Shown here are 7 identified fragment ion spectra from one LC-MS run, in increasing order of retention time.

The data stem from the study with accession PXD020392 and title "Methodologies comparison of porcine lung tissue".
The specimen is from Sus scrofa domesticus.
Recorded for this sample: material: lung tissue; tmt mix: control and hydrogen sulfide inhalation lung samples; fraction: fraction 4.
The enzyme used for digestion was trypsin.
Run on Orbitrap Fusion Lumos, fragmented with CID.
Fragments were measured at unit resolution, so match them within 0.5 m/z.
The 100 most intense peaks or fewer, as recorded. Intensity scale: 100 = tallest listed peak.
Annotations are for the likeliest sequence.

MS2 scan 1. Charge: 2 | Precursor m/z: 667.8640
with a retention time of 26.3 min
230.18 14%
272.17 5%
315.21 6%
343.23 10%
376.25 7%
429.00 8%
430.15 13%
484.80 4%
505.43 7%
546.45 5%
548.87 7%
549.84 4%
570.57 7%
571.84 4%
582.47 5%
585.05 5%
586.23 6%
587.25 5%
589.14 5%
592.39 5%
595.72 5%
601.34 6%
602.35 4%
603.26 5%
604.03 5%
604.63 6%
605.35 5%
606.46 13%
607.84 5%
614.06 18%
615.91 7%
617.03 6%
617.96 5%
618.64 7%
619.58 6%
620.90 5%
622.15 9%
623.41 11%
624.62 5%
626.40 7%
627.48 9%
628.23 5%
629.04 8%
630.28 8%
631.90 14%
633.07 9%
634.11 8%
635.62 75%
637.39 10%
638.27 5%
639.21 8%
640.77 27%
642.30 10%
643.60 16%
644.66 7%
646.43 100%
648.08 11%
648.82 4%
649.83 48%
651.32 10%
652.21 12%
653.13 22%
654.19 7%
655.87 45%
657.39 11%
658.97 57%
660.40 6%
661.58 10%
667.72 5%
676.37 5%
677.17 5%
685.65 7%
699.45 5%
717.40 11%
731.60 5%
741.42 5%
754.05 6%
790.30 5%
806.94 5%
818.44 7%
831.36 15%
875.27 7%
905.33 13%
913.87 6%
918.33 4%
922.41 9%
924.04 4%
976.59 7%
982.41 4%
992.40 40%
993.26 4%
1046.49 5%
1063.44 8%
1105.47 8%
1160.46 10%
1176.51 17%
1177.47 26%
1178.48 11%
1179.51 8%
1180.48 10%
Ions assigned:
a1 315.21
b1 343.23
b2 430.15
b4-18 586.23
parent-18^2 658.97
b5 717.40
b6 831.36
y8 905.33
b7 918.33
y9 992.40
y9 M+1 993.26
b8 1046.49
b9 1160.46
Sequence: [+229.1629]-ISSSINSQNR
Confidence: 99%
Intensity explained: 17%
Neutral mass: 1333.713 Da

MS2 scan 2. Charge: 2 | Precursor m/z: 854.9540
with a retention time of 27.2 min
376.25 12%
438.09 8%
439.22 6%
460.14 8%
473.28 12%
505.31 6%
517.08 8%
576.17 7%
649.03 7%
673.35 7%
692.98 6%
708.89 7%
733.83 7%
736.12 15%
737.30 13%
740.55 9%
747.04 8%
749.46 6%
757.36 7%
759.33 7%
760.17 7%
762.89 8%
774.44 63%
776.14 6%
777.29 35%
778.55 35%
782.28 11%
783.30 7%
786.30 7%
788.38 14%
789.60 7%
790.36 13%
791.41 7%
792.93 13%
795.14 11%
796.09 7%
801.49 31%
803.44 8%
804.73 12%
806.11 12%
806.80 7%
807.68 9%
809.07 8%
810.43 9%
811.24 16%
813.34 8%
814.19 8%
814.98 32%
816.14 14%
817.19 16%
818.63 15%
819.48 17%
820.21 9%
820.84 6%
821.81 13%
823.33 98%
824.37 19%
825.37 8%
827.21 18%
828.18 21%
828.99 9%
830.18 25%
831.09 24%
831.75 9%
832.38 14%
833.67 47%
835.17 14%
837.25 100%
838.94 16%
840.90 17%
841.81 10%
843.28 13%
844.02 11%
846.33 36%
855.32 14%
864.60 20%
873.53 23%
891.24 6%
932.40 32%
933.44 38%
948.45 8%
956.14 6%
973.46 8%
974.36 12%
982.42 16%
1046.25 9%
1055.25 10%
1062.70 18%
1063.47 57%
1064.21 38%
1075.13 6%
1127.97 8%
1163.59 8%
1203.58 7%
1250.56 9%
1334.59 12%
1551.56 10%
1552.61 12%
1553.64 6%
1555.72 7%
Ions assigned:
y1 376.25
b2 460.14
y2 505.31
a5 749.46
b5-18 759.33
b5 777.29
parent-18^2 846.33
y7 932.40
b7 973.46
Sequence: [+229.1629]-TESTEPVGSSEK[+229.1629]
Confidence: 90%
Intensity explained: 10%
Neutral mass: 1707.893 Da

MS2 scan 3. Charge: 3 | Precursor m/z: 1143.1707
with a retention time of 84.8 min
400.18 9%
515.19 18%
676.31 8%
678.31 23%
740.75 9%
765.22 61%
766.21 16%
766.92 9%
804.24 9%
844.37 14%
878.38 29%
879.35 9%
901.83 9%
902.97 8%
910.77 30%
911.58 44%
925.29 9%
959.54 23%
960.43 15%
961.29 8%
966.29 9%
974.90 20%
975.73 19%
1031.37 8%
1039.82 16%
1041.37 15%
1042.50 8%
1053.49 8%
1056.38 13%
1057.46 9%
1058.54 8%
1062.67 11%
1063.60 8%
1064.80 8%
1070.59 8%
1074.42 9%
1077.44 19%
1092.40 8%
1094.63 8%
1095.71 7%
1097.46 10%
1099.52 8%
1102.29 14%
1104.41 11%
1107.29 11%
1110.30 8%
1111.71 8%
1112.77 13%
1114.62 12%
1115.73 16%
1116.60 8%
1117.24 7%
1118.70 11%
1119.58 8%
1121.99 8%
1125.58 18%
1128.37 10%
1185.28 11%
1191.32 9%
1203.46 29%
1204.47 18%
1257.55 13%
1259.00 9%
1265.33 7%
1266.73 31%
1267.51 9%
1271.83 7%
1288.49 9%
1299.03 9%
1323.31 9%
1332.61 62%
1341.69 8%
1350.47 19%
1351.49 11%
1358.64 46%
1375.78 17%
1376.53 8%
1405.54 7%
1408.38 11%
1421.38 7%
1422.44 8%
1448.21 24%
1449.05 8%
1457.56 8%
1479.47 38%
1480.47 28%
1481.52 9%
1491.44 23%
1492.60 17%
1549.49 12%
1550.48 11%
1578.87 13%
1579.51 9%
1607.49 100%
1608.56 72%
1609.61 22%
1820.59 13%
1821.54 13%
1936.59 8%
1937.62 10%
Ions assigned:
y3 400.18
y4 515.19
y5 678.31
y6 765.22
y6 M+1 766.21
b6 844.37
y7 878.38
y7 M+1 879.35
y15^2 910.77
b7 959.54
b7 M+1 960.43
y16^2 974.90
y17^2 1039.82
y8 1041.37
y8 M+1 1042.50
b8-18 1056.38
b8-18 M+1 1057.46
b8 1074.42
y9-18 1110.30
y18^2 1112.77
y9 1128.37
b9 1203.46
b9 M+1 1204.47
y10 1257.55
b20-18^2 1266.73
b10 1350.47
b10 M+1 1351.49
b22^2 1375.78
b23-18^2 1448.21
b23^2 1457.56
b11 1479.47
b11 M+1 1480.47
y12 1491.44
y12 M+1 1492.60
b25^2 1578.87
b12 1607.49
b12 M+1 1608.56
y15 1820.59
y15 M+1 1821.54
b15 1936.59
b15 M+1 1937.62
Sequence: [+229.1629]-AEEADVDDEFEQPTMSFESYLSYDQPR
Confidence: 99%
Intensity explained: 56%
Neutral mass: 3426.490 Da

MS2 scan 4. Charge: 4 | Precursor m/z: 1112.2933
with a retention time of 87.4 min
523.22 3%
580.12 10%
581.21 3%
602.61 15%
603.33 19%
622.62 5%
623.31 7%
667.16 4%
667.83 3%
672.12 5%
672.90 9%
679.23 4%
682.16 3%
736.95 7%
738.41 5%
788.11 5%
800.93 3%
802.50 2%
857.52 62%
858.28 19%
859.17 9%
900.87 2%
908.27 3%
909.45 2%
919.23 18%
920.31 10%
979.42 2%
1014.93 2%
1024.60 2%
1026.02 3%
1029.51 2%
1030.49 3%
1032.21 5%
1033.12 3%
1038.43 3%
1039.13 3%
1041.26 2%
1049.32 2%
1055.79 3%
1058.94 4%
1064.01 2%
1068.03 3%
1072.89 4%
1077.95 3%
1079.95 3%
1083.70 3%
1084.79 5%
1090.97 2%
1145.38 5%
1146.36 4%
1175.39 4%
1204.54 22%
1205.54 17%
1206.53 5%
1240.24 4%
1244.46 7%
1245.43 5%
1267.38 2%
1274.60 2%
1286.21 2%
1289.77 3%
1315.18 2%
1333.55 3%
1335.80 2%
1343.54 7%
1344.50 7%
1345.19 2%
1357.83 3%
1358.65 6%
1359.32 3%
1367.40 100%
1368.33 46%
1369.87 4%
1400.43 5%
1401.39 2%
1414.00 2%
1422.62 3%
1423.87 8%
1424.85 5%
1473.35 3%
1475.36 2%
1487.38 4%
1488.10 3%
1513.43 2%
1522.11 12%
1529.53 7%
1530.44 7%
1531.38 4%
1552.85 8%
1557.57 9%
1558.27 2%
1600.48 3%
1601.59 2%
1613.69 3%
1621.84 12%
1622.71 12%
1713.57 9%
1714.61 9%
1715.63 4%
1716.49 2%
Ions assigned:
y2 523.22
y3 580.12
y3 M+1 581.21
y9^2 602.61
y4 679.23
b13^2 857.52
b6 919.23
b6 M+1 920.31
y7 979.42
b8 1145.38
b8 M+1 1146.36
y9 1204.54
y9 M+1 1205.54
b9 1244.46
b9 M+1 1245.43
y10 1333.55
b10 1343.54
b10 M+1 1344.50
y24^2 1367.40
y25^2 1423.87
b26^2 1522.11
b27^2 1557.57
b28^2 1621.84
b13 1713.57
b13 M+1 1714.61
Sequence: [+229.1629]-DGQEEMPEVVEQLPASESSLDELTQAAEPQANDVGFK[+229.1629]
Confidence: 99%
Intensity explained: 51%
Neutral mass: 4445.144 Da

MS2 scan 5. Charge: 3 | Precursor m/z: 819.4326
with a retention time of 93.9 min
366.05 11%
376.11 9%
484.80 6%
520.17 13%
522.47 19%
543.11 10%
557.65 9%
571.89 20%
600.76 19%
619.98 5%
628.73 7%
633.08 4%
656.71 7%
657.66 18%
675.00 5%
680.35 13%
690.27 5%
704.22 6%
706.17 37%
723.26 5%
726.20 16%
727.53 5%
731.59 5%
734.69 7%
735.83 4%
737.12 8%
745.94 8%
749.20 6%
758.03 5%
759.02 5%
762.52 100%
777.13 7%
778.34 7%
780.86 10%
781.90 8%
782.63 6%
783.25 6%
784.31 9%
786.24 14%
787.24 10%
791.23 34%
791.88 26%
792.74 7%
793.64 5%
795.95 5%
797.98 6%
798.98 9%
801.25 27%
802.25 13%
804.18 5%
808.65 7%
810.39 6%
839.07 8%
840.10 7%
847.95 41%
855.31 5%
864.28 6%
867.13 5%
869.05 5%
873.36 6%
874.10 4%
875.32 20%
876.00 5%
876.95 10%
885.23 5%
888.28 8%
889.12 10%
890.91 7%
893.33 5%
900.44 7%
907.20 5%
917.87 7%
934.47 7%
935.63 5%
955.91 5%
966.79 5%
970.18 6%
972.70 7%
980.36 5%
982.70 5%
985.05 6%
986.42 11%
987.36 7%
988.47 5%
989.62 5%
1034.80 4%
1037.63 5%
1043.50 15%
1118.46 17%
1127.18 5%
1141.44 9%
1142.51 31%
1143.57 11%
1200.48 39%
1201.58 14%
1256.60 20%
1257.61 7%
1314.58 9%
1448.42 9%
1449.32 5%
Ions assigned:
b9^2 571.89
y10^2 600.76
b10^2 628.73
y11^2 657.66
y6 762.52
b5 786.24
b13^2 791.23
b14^2 847.95
b6-18 855.31
b6 873.36
y7 875.32
y16^2 893.33
b7 986.42
b7 M+1 987.36
b8 1043.50
b19^2 1141.44
b9 1142.51
b9 M+1 1143.57
y10 1200.48
y10 M+1 1201.58
b10 1256.60
b10 M+1 1257.61
y11 1314.58
Sequence: [+229.1629]-NDVLDSLGVNPDLLPEDFVR
Confidence: 99%
Intensity explained: 43%
Neutral mass: 2455.276 Da

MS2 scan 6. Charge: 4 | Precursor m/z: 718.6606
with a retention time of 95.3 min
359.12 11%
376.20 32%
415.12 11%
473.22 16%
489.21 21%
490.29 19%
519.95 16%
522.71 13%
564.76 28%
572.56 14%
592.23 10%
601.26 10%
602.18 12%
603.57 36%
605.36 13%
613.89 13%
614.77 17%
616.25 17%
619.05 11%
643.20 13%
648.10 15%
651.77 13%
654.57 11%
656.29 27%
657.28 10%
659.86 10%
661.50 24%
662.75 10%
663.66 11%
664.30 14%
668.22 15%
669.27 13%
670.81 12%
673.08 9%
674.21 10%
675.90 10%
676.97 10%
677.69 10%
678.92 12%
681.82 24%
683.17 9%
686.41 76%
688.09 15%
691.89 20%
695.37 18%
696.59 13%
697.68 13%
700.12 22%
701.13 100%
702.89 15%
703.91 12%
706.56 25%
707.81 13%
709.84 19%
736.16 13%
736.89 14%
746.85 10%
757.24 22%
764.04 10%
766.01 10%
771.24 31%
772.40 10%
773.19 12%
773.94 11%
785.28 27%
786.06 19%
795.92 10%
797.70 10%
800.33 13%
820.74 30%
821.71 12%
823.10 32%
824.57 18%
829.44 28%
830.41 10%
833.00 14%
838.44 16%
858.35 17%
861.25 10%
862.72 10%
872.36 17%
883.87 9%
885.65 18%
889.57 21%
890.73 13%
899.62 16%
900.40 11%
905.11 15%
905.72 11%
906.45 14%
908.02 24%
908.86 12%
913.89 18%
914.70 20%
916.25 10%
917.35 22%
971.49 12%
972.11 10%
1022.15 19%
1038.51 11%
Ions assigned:
y3 359.12
b3 603.57
y6 656.29
y6 M+1 657.28
y7 771.24
y7 M+1 772.40
y13^2 820.74
b13^2 823.10
b5 829.44
b5 M+1 830.41
y14^2 885.65
y15^2 913.89
y16^2 971.49
y17^2 1022.15
Sequence: [+229.1629]-FLILITDGEAQDVVK[+229.1629]DPAEALR
Confidence: 99%
Intensity explained: 17%
Neutral mass: 2870.613 Da

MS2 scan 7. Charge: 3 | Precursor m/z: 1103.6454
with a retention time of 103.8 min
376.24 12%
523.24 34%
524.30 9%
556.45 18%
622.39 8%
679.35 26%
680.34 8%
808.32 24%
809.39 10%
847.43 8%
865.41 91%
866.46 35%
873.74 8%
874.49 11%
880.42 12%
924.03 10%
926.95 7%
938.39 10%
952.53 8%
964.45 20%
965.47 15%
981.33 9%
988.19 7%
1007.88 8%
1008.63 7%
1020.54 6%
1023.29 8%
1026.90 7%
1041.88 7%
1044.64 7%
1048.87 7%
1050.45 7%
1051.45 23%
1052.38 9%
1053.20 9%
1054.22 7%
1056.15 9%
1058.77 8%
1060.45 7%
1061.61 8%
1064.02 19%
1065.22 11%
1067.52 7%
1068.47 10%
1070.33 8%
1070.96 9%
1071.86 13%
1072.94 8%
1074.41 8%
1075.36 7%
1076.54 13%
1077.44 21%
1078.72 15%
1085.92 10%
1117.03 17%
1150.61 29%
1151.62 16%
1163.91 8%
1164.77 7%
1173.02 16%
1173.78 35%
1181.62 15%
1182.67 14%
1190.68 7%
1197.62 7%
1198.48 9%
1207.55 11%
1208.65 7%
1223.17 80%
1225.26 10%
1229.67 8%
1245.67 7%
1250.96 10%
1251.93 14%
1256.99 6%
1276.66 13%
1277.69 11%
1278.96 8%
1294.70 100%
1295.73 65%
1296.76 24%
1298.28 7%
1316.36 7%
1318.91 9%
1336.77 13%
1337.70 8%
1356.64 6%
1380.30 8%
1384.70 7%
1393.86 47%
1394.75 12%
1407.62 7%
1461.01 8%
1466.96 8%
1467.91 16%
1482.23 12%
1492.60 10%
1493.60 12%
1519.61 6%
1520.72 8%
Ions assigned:
y1 376.24
y2 523.24
y2 M+1 524.30
y3 622.39
y4 679.35
y4 M+1 680.34
y5 808.32
y5 M+1 809.39
y6-18 847.43
y6 865.41
y6 M+1 866.46
b6 880.42
y7 964.45
y7 M+1 965.47
y18^2 1007.88
b8-18 1076.54
b20^2 1117.03
b21^2 1173.02
b9 1181.62
b9 M+1 1182.67
y9 1190.68
b22^2 1223.17
b10-18 1276.66
b10 1294.70
b10 M+1 1295.73
b26-18^2 1384.70
b26^2 1393.86
Sequence: [+229.1629]-VQVPQVTLSLPGAQVVGSELLVGEGVFK[+229.1629]
Confidence: 99%
Intensity explained: 49%
Neutral mass: 3307.914 Da